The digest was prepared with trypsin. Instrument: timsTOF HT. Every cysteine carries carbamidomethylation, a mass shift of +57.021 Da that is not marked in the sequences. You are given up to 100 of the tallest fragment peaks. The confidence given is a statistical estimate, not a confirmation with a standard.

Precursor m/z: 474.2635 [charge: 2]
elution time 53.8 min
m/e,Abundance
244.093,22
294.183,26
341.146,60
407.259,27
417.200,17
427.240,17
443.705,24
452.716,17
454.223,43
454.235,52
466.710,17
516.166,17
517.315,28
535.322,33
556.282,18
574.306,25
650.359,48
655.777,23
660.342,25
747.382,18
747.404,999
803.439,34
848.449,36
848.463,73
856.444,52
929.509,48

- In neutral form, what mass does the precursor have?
  Evaluating 2 × (m/z − 1.00728) gives 946.512 Da.

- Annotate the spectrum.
  294.183 is y2 +FK, 407.259 is y3 +I, 535.322 is y4 +Q, 650.359 is y5 +D, 747.404 is y6 +P, 848.449 is y7 +T, 517.315 is y4-H2O, 244.093 is int(DQ), 341.146 is int(PDQ)

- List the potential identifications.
  VTPDQIFK (near certain, 99%)